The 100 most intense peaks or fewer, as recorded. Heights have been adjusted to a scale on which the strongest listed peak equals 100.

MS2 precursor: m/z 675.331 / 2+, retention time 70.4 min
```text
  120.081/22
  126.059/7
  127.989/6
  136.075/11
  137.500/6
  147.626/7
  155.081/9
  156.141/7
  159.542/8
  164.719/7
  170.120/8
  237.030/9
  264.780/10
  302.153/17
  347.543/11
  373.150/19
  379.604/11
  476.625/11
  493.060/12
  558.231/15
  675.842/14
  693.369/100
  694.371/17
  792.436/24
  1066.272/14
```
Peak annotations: 693.369 [y6], 792.436 [y7], 373.150 [b3], 558.231 [b5], 120.081 [imm F], 136.075 [imm Y], 694.371 [y6+i]
Likeliest peptide: (-17.03)-QNFGQVGNAYIR (very likely)
Chemical formula: C60H88N18O18 | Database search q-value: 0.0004 | From protein: Chemical-damaging agent resistance protein C (THSYN_05185, A0A2K8U497) | Residues: 119-130 | Measured neutral mass: 1348.647 Da

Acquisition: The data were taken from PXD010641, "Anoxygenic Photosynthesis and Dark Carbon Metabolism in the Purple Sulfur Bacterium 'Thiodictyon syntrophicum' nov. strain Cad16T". Sample organism: Candidatus Thiodictyon syntrophicum str. Cad16. The sample: strain: Cad16T; genome: GCA_002813775.1; material: cells from in situ dialysis bag culture; medium: autotrophic Pfennig's medium II; setting: Lake Cadagno chemocline, in situ. Proteins were cut into peptides with trypsin. The instrument was Q Exactive, and the fragmentation method was HCD.